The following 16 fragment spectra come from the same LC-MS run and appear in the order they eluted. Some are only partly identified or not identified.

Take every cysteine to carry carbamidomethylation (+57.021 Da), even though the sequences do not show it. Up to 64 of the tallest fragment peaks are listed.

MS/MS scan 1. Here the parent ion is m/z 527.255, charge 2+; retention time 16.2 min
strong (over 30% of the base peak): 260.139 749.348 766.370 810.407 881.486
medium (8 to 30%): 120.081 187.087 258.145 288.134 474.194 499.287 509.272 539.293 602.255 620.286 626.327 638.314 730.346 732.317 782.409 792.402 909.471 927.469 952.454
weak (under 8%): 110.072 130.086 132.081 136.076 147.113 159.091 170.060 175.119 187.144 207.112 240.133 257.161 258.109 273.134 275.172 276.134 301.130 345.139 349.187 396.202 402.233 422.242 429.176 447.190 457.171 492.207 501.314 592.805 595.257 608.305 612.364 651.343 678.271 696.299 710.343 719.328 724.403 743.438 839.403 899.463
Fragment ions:
147.113  y1
275.172  y2
422.242  y3
509.272  y4
638.314  y5
766.370  y6
952.454  y7
288.134  b2
130.086  y1-NH3
257.161  y2-H2O
258.145  y2-NH3
749.348  y6-NH3
260.139  a2
258.109  internal-QE
276.134  internal-FQ
345.139  internal-QES
492.207  internal-QESF
120.081  immonium F
159.091  immonium W
Peptide call: TWQESFQK, probability 99%

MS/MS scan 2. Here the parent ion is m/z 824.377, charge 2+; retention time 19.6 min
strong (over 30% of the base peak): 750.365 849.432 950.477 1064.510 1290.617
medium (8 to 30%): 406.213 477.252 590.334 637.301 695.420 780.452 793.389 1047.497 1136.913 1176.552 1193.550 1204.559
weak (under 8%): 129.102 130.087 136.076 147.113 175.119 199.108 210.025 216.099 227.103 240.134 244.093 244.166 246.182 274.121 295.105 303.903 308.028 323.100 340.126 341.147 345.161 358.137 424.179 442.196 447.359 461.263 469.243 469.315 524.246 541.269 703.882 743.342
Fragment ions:
147.113  y1
246.182  y2
406.213  y3
477.252  y4
590.334  y5
750.365  y6
849.432  y7
950.477  y8
1064.510  y9
1193.550  y10
1290.617  y11
244.093  b2
358.137  b3
129.102  y1-H2O
130.087  y1-NH3
1047.497  y9-NH3
524.246  y9-NH3²⁺
1176.552  y10-NH3
637.301  y11-NH3²⁺
340.126  b3-H2O
216.099  a2
199.108  internal-PE-CO
227.103  internal-PE
274.121  internal-CL
341.147  internal-NPE
345.161  internal-CLA
442.196  internal-PENT
Peptide call: ENNPENTVCLACVK, probability 99%

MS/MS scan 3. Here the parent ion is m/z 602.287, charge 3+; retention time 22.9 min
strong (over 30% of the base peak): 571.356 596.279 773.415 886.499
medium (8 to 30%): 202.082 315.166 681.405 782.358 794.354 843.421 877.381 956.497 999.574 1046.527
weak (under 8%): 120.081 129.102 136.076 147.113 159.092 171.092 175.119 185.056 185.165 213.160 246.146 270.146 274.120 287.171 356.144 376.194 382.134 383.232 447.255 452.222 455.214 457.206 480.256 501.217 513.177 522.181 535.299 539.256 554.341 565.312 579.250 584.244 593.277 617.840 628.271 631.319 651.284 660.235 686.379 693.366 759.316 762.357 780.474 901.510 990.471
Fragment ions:
175.119  y1
452.222  y3
565.312  y4
693.366  y5
1046.527  y9
628.271  b5
759.316  b6
596.279  parent-H2O³⁺
120.081  immonium F
136.076  immonium Y
Peptide call: VFDEHMPAANQLYNR, probability 90%
Apparently also in the isolation window: VIIDMAAAGDAR (2+), giving b2 213.160, y7 631.319, y8 762.357, y9 877.381, y10 990.471

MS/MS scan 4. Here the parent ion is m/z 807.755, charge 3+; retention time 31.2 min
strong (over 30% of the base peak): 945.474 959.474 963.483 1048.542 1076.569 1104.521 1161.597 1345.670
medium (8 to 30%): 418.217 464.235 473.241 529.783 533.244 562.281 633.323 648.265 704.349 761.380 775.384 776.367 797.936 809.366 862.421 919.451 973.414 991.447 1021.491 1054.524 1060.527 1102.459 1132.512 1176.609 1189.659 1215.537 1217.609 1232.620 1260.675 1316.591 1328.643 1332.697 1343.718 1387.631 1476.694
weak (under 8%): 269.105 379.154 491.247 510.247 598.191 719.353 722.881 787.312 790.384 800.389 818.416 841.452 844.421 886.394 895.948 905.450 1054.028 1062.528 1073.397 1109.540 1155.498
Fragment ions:
491.247  y5
562.281  y6
633.323  y7
704.349  y8
775.384  y9
862.421  y10
959.474  y11
1060.527  y12
1161.597  y13
1232.620  y14
1345.670  y15
761.380  b6
963.483  b8
1076.569  b9
1189.659  b10
1260.675  b11
473.241  y5-H2O
1328.643  y15-NH3
844.421  b7-H2O
945.474  b8-H2O
529.783  b9-H2O²⁺
1343.718  b12-H2O
722.881  b13-H2O²⁺
Peptide call: RLSEFQTTILATTPSAAAASGAEK, probability 99%

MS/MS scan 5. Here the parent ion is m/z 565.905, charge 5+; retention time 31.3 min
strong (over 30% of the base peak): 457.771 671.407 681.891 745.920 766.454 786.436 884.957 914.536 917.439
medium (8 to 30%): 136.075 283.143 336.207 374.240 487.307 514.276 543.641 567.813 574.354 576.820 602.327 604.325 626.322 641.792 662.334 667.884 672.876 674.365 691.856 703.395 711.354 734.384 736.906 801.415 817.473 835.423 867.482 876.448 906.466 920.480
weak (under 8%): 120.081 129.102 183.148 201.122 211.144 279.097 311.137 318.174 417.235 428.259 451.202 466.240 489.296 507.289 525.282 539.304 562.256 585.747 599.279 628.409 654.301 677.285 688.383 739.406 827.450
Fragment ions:
374.240  y4
574.354  y6
671.407  y7
336.207  y7²⁺
786.436  y8
626.322  b5
739.406  b6
576.820  b10²⁺
417.235  b11³⁺
681.891  b12²⁺
745.920  b13²⁺
827.450  b14²⁺
884.957  b15²⁺
920.480  b16²⁺
129.102  y1-H2O
539.304  b9-H2O²⁺
567.813  b10-H2O²⁺
672.876  b12-H2O²⁺
736.906  b13-H2O²⁺
876.448  b15-NH3²⁺
183.148  internal-PL-CO
201.122  internal-SI
211.144  internal-PL
279.097  internal-YD
136.075  immonium Y
Peptide call: EKRPDIKVEGPLQYDASIDPSIAGVK, probability 99%

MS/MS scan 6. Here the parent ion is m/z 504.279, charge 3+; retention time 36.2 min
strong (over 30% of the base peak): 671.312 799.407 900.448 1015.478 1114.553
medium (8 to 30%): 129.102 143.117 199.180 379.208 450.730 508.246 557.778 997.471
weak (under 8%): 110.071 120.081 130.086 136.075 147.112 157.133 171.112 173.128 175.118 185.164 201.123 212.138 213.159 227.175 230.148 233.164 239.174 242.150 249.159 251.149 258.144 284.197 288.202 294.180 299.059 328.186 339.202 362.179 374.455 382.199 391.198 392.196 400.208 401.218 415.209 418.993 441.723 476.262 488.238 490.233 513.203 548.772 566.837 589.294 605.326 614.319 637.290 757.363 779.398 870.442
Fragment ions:
175.118  y1
379.208  y3
508.246  y4
671.312  y5
799.407  y6
400.208  y6²⁺
900.448  y7
450.730  y7²⁺
1015.478  y8
1114.553  y9
557.778  y9²⁺
614.319  y10²⁺
171.112  b2
284.197  b3
362.179  y3-NH3
490.233  y4-H2O
391.198  y6-H2O²⁺
441.723  y7-H2O²⁺
997.471  y8-H2O
548.772  y9-H2O²⁺
143.117  a2
185.164  internal-LV-CO
199.180  internal-LL-CO
212.138  internal-TK-H2O
213.159  internal-LV
227.175  internal-LL
230.148  internal-TK
328.186  internal-LVD
120.081  immonium F
136.075  immonium Y
Peptide call: GLLLVDTKYEFGR, probability 99%

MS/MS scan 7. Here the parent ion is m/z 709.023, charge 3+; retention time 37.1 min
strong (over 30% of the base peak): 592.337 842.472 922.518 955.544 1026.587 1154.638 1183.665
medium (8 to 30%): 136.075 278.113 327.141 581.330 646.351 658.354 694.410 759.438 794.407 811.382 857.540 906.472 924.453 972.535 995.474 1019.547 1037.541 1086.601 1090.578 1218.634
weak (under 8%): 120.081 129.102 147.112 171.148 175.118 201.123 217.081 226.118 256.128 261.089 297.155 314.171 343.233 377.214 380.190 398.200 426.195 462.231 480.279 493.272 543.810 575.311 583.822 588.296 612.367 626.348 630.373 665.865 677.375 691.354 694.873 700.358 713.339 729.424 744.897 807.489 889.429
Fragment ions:
147.112  y1
630.373  y5
857.540  y7
1086.601  y9
543.810  y9²⁺
1183.665  y10
592.337  y10²⁺
665.865  y11²⁺
744.897  y13²⁺
278.113  b3
129.102  y1-H2O
612.367  y5-H2O
955.544  y8-NH3
583.822  y10-NH3²⁺
426.195  internal-PNDV
120.081  immonium F
136.075  immonium Y
Peptide call: GGYMEVTGFPNDVKEQIIK, probability 90%
Apparently also in the isolation window: TPGAALM(+15.99)LAELASR (2+), giving y1 175.118, b3 256.128, b5 398.200, y5 575.311, y6 646.351, y7 759.438, y8 906.472, y9 1019.547

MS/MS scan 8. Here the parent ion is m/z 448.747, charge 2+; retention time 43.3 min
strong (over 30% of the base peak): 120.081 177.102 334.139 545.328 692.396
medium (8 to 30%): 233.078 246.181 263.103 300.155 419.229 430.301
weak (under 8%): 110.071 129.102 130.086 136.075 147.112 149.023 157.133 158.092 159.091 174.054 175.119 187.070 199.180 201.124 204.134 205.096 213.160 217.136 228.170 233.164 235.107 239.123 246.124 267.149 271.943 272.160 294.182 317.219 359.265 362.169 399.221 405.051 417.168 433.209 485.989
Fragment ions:
147.112  y1
246.181  y2
359.265  y3
430.301  y4
545.328  y5
692.396  y6
205.096  b2
129.102  y1-H2O
130.086  y1-NH3
228.170  y2-H2O
177.102  a2
187.070  internal-DA
213.160  internal-LV
235.107  internal-FD-CO
263.103  internal-FD
300.155  internal-DAL
334.139  internal-FDA
399.221  internal-DALV
120.081  immonium F
Peptide call: GFFDALVK, probability 99%

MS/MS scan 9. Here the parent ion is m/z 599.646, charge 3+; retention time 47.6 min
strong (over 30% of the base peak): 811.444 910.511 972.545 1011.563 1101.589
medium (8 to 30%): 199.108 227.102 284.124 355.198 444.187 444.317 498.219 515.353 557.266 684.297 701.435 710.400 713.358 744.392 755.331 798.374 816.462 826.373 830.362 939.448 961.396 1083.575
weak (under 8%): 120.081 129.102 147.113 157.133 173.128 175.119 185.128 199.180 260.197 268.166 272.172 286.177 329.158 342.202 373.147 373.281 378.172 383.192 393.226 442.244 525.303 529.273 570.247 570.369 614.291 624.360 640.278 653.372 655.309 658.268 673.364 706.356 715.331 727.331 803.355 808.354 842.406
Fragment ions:
175.119  y1
272.172  y2
529.273  y4
715.331  y6
830.362  y7
961.396  y8
842.406  y15²⁺
Peptide call: LVPSLLNVMDDAQEPR, probability 90%

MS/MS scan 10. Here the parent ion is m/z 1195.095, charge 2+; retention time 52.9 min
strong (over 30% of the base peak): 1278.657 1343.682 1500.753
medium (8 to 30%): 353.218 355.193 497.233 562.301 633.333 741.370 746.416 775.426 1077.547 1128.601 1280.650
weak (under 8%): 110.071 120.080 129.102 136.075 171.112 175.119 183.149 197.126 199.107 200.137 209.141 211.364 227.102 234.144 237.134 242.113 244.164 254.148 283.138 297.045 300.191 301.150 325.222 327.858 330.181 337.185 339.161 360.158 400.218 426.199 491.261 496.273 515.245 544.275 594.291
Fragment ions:
491.261  y4
562.301  y5
633.333  y6
746.416  y7
1128.601  y11
1343.682  y14
301.150  b4
400.218  b5
515.245  b6
129.102  y1-H2O
283.138  b4-H2O
497.233  b6-H2O
741.370  b8-H2O
171.112  internal-AV
199.107  internal-TP
227.102  internal-PE
360.158  internal-DIM
496.273  internal-PEGVI
Peptide call: AGTAVDIMMGVGGTPEGVIAACALK, probability 90%

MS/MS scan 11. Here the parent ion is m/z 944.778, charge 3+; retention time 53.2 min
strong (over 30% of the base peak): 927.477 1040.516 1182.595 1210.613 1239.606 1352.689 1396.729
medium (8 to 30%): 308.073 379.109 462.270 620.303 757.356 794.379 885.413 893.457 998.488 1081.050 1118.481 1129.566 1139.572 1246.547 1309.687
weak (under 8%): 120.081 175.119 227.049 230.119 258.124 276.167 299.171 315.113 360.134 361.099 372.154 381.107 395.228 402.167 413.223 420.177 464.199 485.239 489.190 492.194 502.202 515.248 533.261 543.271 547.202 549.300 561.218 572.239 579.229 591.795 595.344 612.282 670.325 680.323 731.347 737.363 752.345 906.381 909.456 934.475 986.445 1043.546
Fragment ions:
175.119  y1
276.167  y2
413.223  y3
670.325  y5
757.356  y6
885.413  y7
998.488  y8
543.271  y9²⁺
1182.595  y10
591.795  y10²⁺
1239.606  y11
620.303  y11²⁺
1352.689  y12
258.124  b2
489.190  b4
986.445  b9
1246.547  b11-H2O
299.171  internal-LGQ
360.134  internal-ACQ
120.081  immonium F
Peptide call: WAACQALGQMFTDLGPSLQSQEHTR, probability 99%

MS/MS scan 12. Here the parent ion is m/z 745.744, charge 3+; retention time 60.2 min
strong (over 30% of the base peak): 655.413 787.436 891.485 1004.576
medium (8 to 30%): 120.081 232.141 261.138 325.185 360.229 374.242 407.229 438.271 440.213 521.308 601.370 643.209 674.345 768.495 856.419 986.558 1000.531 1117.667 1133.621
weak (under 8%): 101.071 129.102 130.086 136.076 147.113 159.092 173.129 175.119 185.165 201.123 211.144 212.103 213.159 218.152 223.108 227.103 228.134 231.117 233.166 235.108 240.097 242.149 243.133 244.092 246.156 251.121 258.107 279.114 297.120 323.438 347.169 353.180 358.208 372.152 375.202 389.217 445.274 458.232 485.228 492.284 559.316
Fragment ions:
147.113  y1
218.152  y2
445.274  y4
655.413  y6
768.495  y7
986.558  y9
1133.621  y10
213.159  b2
360.229  b3
601.370  b5
129.102  y1-H2O
130.086  y1-NH3
201.123  y2-NH3
185.165  a2
325.185  internal-PLN
374.242  internal-LFL
389.217  internal-FLQ
438.271  internal-IPLN
101.071  immonium Q
120.081  immonium F
Peptide call: VLFLQGGASTQFSMIPLNLAK, probability 99%

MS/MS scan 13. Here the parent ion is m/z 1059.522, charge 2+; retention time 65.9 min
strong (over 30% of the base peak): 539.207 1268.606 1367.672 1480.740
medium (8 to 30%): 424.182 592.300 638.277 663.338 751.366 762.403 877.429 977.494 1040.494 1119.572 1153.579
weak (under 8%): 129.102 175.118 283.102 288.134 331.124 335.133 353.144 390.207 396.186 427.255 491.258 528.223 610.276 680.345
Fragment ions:
175.118  y1
390.207  y3
491.258  y4
592.300  y5
663.338  y6
762.403  y7
877.429  y8
1040.494  y9
1153.579  y10
1268.606  y11
1367.672  y12
1480.740  y13
353.144  b4
424.182  b5
539.207  b6
638.277  b7
751.366  b8
335.133  b4-H2O
396.186  a5
610.276  a7
331.124  internal-SGAD
427.255  internal-DVLV
Peptide call: (-17.03)-QPSGADVLVDLYDVATTSQR, probability 99%

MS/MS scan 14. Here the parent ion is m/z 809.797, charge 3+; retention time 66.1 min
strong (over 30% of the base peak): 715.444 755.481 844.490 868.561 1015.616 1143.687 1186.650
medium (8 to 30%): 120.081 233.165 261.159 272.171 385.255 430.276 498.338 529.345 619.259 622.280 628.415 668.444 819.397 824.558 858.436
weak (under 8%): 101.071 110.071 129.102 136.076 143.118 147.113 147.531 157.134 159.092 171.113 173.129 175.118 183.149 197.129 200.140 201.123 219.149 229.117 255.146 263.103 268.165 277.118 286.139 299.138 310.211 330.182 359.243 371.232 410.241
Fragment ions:
175.118  y1
272.171  y2
385.255  y3
498.338  y4
668.444  y6
755.481  y7
868.561  y8
1143.687  y10
261.159  b2
255.146  y2-NH3
858.436  b8-NH3
233.165  a2
143.118  internal-AV-CO
171.113  internal-AV
173.129  internal-IS-CO
201.123  internal-IS
410.241  internal-PLAQ
101.071  immonium Q
120.081  immonium F
Peptide call: LFVSNLNSPLAQQFISAVLLPR, probability 90%

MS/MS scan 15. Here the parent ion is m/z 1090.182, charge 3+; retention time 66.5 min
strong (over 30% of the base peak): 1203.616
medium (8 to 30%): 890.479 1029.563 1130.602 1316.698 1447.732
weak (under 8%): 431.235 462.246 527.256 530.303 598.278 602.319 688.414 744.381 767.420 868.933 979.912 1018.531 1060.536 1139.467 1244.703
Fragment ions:
462.246  y3
688.414  y5
890.479  y7
1203.616  y10
602.319  y10²⁺
1316.698  y11
1447.732  y12
Peptide call: WDGPVQYEDETKELMMLPTDMALLWTR, probability 60%

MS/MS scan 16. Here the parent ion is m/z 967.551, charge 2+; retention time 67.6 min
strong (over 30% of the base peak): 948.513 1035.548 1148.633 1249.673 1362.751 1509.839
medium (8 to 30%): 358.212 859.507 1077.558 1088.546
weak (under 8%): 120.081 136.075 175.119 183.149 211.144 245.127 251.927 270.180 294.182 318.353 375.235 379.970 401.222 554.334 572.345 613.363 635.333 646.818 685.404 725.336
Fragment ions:
175.119  y1
375.235  y3
948.513  y8
1035.548  y9
1148.633  y10
1249.673  y11
1362.751  y12
1509.839  y13
572.345  b5
245.127  y2-NH3
358.212  y3-NH3
294.182  b3-H2O
554.334  b5-H2O
183.149  internal-PL-CO
211.144  internal-PL
120.081  immonium F
Peptide call: LTPLFLTLSPFLSELSR, probability 99%

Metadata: The biological source of the sample is Polytomella sp. SAG 198.80. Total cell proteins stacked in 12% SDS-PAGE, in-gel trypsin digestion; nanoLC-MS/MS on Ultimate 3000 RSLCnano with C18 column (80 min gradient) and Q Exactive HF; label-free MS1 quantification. The sample: strain: SAG 198.80; material: cells; medium: HBP medium with butyrate (1 gC/L); time: exponential growth phase. Digestion: trypsin. Spectrometer: Q Exactive HF.